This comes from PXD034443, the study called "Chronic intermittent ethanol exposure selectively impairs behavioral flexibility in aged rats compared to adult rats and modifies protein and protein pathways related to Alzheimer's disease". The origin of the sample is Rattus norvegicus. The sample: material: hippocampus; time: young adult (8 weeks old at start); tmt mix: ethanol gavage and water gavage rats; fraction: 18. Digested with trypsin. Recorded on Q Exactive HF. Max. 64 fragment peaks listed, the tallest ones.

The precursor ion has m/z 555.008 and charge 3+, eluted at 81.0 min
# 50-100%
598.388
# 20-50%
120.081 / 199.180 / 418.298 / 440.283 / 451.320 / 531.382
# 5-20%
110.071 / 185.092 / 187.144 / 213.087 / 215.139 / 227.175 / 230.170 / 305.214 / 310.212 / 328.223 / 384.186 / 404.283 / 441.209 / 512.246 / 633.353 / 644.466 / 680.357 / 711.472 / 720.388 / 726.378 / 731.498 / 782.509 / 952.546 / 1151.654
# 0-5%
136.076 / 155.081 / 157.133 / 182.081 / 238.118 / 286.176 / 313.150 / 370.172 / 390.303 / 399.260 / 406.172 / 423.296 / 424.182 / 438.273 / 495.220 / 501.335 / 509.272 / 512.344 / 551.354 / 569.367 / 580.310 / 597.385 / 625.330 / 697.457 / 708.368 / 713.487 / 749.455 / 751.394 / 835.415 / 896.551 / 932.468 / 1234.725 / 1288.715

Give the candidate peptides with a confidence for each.
- IITLAGPTNAIFK(+304.21), 0.99

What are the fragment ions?
120.08 is Imm-F | 155.08 is internal GP | 187.14 is internal IT-CO | 199.18 is a2 | 215.14 is internal IT | 227.18 is b2 | 286.18 is internal TLA | 305.21 is intact tag | 310.21 is b3-H2O | 313.15 is internal PTN | 328.22 is b3 | 370.17 is internal GPTN | 384.19 is internal PTNA | 399.26 is internal ITLA | 423.30 is b4-H2O | 451.32 is y1 | 512.34 is b5 | 551.35 is b6-H2O | 569.37 is b6 | 598.39 is y2 | 711.47 is y3 | 749.46 is b8-H2O | 782.51 is y4 | 896.55 is y5 | 952.55 is b10

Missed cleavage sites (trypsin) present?
Missed cleavages: none.